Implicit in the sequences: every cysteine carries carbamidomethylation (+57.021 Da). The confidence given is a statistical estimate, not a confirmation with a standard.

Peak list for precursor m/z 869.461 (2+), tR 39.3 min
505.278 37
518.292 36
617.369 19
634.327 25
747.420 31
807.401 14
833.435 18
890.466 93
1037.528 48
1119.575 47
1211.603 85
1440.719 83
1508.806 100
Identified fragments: 505.278 -> y4, 634.327 -> y5 +E, 747.420 -> y6 +I, 1119.575 -> y10, 1440.719 -> y13 +SSF, 1508.806 -> b14
Leading candidate: ALISSFGSEVIEKFPN
Conf.: 0.90
Alternatives: none in contention
Mods: none
Chemical formula: C80H124N18O25
Calculated mass: 1736.8985 Da
Backbone bonds with an ion: 6 of 15
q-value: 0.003
Specificity: one end was not made by the enzyme

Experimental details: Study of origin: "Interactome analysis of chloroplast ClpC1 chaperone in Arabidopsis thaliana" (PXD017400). Organism: Arabidopsis thaliana. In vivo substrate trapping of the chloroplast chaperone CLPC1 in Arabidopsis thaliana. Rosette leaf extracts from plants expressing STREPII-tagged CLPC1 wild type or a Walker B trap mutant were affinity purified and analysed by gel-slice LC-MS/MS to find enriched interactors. Sample conditions: material: rosette leaf, StrepTactin affinity eluate. The peptides come from proteins digested with trypsin. Source instrument: Q Exactive.